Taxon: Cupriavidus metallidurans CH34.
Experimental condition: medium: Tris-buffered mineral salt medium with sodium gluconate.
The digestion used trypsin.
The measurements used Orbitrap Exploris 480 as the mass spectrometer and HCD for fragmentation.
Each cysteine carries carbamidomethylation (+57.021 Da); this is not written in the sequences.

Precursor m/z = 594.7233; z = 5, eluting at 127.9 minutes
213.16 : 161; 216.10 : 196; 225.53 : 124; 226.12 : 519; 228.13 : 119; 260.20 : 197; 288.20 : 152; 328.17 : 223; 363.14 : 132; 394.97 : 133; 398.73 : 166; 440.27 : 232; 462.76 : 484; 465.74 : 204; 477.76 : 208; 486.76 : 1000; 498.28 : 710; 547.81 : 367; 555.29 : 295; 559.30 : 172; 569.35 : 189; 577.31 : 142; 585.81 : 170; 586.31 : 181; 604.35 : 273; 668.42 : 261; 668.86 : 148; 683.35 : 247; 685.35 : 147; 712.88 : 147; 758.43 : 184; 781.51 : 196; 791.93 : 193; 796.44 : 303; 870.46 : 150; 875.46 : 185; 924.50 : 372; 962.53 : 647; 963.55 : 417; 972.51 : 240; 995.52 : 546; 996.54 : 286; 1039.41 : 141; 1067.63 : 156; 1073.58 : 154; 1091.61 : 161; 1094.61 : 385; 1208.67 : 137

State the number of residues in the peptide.
Residues: 28.

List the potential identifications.
KLPMVVLTNAYSASASEIVAGALQDHKR - 99%

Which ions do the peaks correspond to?
213.16 -> internal VL | 216.10 -> internal TN | 228.13 -> internal VAG | 328.17 -> internal PMV | 398.73 -> y6++ | 440.27 -> y3+ | 462.76 -> y8++ | 498.28 -> y9++ | 547.81 -> y10++ | 555.29 -> y4+ | 569.35 -> b5+ | 604.35 -> y11++ | 668.42 -> b6+ | 668.86 -> y12++ | 683.35 -> y5+ | 781.51 -> b7+ | 796.44 -> y6+ | 870.46 -> y17++ | 924.50 -> y8+ | 995.52 -> y9+ | 1067.63 -> b10+ | 1094.61 -> y10+

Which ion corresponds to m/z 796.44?
The peak at m/z 796.44 comes from y6+, that is, the last 6 residues (LQDHKR), charge 1+.

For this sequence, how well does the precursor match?
Error -0.1 ppm vs. calculated m/z 594.7234.

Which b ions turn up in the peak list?
b5, b6, b7 and b10.